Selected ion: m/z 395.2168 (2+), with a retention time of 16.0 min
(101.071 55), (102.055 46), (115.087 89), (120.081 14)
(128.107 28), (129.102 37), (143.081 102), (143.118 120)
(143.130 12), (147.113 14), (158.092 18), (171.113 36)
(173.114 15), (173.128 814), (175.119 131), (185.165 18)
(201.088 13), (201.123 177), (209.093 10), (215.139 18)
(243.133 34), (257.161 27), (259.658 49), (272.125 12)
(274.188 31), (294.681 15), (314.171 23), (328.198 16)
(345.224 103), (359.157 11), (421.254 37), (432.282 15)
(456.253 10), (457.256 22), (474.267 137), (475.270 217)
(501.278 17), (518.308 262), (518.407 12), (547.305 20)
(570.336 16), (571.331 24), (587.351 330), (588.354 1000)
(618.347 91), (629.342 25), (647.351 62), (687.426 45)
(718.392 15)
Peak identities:
| m/z | ion |
|---|---|
| 175.119 | y_1 +R |
| 274.188 | y_2 +V |
| 421.254 | y_3 +F |
| 518.308 | y_4 +P |
| 259.658 | y_4++ |
| 647.351 | y_5 +E |
| 718.392 | y_6 +A |
| 143.081 | b_2 +AA |
| 272.125 | b_3 +E |
| 158.092 | y_1-NH3 |
| 257.161 | y_2-NH3 |
| 501.278 | y_4-NH3 |
| 629.342 | y_5-H2O |
| 115.087 | a_2 |
| 102.055 | imm. E |
| 120.081 | imm. F |
Peptide call: AAEPFVR (prob. 99%)
PTMs: none | Molecular formula: C36H56N10O10 | Monoisotopic mass: 788.4181 Da | Precursor error: +1.2 ppm | Backbone bonds with an ion: 6 of 6 | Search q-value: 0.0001 | Protein match: Dihydropteroate synthase (Amuc_1386, B2UKT7) | Location: 273-279 | Organism: Akkermansia muciniphila | Precursor neutral mass: 788.419 Da | Residues the ladder does not order: none

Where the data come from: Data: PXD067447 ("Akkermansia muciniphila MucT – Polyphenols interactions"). The sample derives from Akkermansia muciniphila ATCC BAA-835. The sample: strain: MucT (ATCC BAA-835); material: cells; medium: basal medium; treatment: vehicle control; time: 21 h. The enzyme used for digestion was trypsin. Spectra from Orbitrap Exploris 480, fragmentation method HCD.